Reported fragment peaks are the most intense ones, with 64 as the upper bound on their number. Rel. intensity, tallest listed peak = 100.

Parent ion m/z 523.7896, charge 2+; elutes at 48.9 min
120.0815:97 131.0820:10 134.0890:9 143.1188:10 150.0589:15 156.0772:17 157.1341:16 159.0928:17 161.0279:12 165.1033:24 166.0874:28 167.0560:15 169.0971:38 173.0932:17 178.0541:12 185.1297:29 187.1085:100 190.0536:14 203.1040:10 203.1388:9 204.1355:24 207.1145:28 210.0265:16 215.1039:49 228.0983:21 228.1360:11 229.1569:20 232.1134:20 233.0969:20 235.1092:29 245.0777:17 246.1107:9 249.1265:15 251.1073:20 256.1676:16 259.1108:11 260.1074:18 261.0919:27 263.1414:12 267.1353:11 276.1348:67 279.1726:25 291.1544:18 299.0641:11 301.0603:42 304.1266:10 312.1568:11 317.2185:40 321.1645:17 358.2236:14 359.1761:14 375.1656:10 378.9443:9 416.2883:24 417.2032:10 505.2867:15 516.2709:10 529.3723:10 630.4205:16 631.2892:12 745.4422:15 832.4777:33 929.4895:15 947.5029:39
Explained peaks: 204.1355 y2 +GK | 317.2185 y3 +L | 416.2883 y4 +V | 529.3723 y5 +L | 630.4205 y6 +T | 745.4422 y7 +D | 832.4777 y8 +S | 947.5029 y9 +D | 215.1039 b2 +VD | 631.2892 b6 | 929.4895 y9-18 | 187.1085 a2
Candidates: {"VDSDTLVLGK": "99%"}
Chemical formula: C45H79N11O17 | Theoretical neutral mass: 1045.5655 Da | Precursor mass error: -0.9 ppm | Backbone bonds with an ion: 8 of 9 | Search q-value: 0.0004 | Protein: Serine decarboxylase (AXG93_1420s1010, A0A176VWP5) | Taxon: Marchantia polymorpha | Precursor neutral mass: 1045.565 Da | Order not fixed by the main ion series: G9-K10

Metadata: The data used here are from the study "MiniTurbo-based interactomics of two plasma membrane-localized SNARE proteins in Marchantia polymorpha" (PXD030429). Organism: Marchantia polymorpha. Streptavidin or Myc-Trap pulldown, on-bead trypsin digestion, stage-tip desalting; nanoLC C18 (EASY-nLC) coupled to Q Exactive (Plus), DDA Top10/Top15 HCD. Protein cleavage by trypsin. How were the spectra acquired? On Q Exactive, using HCD.